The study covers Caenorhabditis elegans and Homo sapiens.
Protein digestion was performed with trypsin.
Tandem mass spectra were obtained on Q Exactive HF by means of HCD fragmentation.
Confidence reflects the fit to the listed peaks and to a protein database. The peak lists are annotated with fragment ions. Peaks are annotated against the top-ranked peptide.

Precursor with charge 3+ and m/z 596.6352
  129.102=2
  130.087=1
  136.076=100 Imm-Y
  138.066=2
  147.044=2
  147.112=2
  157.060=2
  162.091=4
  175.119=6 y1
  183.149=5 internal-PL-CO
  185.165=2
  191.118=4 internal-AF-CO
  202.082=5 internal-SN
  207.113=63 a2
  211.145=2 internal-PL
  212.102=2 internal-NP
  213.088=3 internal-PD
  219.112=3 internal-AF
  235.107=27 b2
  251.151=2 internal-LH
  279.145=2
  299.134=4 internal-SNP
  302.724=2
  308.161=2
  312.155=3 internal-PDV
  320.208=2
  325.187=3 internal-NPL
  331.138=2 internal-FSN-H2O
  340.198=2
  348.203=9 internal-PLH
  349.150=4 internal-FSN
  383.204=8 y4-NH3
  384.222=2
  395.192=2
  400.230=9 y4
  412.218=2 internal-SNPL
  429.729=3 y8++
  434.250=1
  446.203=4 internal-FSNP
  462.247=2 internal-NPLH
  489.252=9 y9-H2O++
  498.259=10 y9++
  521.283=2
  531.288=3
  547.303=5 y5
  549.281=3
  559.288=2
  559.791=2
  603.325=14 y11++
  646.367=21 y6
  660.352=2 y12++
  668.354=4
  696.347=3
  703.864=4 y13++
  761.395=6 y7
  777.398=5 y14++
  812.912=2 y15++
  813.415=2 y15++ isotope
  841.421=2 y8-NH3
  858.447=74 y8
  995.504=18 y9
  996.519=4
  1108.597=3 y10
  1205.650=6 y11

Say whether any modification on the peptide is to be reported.
None to report.

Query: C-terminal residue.
R = arginine.

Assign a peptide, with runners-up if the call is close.
YAFSNPLHPDVFPGAR, high, 99%

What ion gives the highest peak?
m/z 136.076 is due to Imm-Y, that is, the immonium ion of tyrosine.

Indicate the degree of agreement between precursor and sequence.
The theoretical m/z is 596.6336, which gives an error of +2.6 ppm.

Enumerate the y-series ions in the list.
y1, y4, y5, y6, y7, y8, y9, y10, y11, y12, y13, y14 and y15.

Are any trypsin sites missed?
No.